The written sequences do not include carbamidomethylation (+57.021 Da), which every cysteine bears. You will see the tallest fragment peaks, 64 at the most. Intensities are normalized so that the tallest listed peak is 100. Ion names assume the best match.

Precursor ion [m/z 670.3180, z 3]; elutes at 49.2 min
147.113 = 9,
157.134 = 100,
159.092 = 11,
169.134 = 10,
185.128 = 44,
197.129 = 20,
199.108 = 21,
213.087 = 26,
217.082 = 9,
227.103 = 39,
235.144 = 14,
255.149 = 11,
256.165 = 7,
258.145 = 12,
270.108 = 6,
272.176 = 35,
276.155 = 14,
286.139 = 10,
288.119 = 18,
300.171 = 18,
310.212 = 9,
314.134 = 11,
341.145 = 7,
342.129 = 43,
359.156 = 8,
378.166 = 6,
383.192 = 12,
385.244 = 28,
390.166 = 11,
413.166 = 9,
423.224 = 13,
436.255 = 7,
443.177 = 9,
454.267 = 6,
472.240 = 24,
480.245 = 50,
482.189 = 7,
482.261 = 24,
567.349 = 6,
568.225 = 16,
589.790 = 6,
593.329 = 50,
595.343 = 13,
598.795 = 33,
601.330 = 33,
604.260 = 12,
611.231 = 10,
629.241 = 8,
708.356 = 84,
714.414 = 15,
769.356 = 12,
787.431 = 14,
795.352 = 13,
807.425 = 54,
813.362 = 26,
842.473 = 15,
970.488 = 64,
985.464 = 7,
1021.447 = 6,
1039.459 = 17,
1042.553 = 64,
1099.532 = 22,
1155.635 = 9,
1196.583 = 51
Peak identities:
  147.11 y1 +K
  276.16 y2 +E
  423.22 y3 +F
  480.25 y4 +G
  593.33 y5 +I
  708.36 y6 +D
  807.43 y7 +V
  970.49 y8 +Y
  1099.53 y9 +E
  1196.58 y10 +P
  598.80 y10^2+
  769.36 y13^2+ +PDE
  185.13 b2 +AI
  256.17 b3 +A
  472.24 b5 +DT
  813.36 b8 +PDE
  1039.46 b10 +PE
  258.15 y2-18
  589.79 y10-18^2+
  795.35 b8-18
  1021.45 b10-18
  157.13 a2
  199.11 internal TP
  213.09 internal PD
  217.08 internal DT
  227.10 internal EP
  270.11 internal ADT-18
  286.14 internal DIG
  288.12 internal ADT
  314.13 internal DTP
  342.13 internal PDE
  378.17 internal YVD
  390.17 internal PEY
  443.18 internal TPDE
  568.23 internal PDEPE
  604.26 internal PEYVD
Proposed peptide: AIADTPDEPEYVDIGFEK [almost certain, 99%]
Modified residues: none; Theoretical neutral mass: 2007.9313 Da; Precursor mass error: +0.4 ppm; Intensity explained: 69%; Backbone bonds with an ion: 13 of 17; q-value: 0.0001; Protein match: Argininosuccinate synthase (argG, P77973); Species: Synechocystis sp.; Neutral mass: 2007.932 Da; Residues the ladder does not order: A1-I2, D4-T5, P6-E8

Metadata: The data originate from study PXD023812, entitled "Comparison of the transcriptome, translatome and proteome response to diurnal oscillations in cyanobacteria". Derived from Synechocystis sp. PCC 6803 substr. GT-I. The sample: strain: PCC 6803 substrain GT-I; material: cells; medium: BG-11; setting: turbidostat photobioreactor, artificial day-night light regime, 7% CO2. Cleaved with trypsin. Acquisition: HCD on Q Exactive HF.